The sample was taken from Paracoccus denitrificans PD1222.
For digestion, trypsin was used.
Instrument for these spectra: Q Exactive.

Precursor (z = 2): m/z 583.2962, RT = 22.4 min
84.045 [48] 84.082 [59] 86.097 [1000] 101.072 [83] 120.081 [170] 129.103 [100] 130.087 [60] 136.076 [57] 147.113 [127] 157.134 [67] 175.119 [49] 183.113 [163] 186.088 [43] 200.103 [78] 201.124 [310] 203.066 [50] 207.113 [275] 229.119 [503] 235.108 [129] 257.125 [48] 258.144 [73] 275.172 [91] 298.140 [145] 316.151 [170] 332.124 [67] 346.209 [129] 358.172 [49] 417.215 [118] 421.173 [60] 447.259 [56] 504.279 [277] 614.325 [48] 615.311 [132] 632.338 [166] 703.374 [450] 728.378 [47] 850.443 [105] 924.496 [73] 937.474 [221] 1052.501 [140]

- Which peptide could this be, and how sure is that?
  1. LDSFAQGTAQK: very strong

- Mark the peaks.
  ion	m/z
y1	147.113
y2	275.172
y3	346.209
y4	447.259
y5	504.279
y6	632.338
y7	703.374
y8	850.443
y9	937.474
y10	1052.501
b2	229.119
b3	316.151
y1-H2O	129.103
y1-NH3	130.087
y2-NH3	258.144
y6-H2O	614.325
y6-NH3	615.311
y8-NH3^2	417.215
b3-H2O	298.140
a2	201.124
internal QG	186.088
internal AQ	200.103
internal DS	203.066
internal SF-CO	207.113
internal SF	235.108
internal AQG	257.125
internal AQGT	358.172
internal DSFA	421.173
imm(Q-NH3)	84.045
imm(K-NH3)	84.082
imm(L/I)	86.097
imm(Q)	101.072
imm(F)	120.081

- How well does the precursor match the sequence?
  The computed m/z is 583.2960; the error is therefore +0.3 ppm.

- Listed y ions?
  y1, y2, y3, y4, y5, y6, y7, y8, y9 and y10.

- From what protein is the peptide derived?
  Enoyl-CoA hydratase/isomerase (Pden_2560, A1B553), residues 251 to 261.